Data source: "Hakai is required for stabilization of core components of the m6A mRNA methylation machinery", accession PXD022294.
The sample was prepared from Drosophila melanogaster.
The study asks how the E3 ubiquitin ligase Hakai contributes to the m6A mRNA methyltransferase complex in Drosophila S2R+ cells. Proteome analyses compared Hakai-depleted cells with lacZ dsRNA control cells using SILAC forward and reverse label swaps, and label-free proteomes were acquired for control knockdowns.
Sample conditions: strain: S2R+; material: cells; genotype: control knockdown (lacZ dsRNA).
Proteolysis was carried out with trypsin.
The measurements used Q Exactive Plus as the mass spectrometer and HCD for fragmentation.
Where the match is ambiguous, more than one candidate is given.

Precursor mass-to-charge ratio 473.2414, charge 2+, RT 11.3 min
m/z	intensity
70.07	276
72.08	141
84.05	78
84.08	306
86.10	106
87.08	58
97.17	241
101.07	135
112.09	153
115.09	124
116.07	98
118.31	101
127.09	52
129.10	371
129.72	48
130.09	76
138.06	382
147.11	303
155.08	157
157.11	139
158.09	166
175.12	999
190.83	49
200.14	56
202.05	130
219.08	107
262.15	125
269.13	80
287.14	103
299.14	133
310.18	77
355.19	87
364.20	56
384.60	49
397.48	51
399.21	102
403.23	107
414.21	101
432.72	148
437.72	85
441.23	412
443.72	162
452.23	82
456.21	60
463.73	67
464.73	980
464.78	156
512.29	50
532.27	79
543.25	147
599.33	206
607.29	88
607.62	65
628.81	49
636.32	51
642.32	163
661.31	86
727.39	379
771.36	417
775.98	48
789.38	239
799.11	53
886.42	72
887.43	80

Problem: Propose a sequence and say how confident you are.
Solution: RQEEVER
Conf.: 99%

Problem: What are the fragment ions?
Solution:
  72.08 imm. V
  84.05 imm. E-H2O
  101.07 imm. Q
  112.09 imm. R-NH3
  157.11 y1-H2O
  158.09 y1-NH3
  175.12 y1
  287.14 y2-NH3
  403.23 y3
  414.21 b3
  464.73 p-NH3 2+
  532.27 y4
  543.25 b4
  642.32 b5
  661.31 y5
  771.36 b6
  789.38 y6